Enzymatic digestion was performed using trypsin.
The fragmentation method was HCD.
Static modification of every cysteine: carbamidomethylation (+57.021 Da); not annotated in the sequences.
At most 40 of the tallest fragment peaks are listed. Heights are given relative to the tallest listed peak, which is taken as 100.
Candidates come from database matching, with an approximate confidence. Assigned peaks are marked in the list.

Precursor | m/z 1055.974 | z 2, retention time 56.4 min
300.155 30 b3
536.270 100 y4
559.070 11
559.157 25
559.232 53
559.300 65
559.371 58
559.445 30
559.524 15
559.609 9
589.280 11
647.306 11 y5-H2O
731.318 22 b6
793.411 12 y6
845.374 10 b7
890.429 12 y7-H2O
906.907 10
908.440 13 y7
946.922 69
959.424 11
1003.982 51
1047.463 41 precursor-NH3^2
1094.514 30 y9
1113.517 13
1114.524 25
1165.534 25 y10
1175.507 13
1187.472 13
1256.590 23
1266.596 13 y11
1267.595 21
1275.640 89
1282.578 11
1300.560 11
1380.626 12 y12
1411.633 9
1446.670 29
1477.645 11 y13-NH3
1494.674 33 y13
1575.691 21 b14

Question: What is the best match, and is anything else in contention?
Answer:
* LGEMWNNTAADDKQ[Deamidated]PYEK (confidence 99%)

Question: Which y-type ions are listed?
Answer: y4, y6, y7, y9, y10, y11, y12 and y13.

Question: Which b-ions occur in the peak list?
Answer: b3, b6, b7 and b14.

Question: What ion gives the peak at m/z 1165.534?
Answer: Identity of m/z 1165.534: y10 - the last 10 residues (AADDKQPYEK), charge 1+.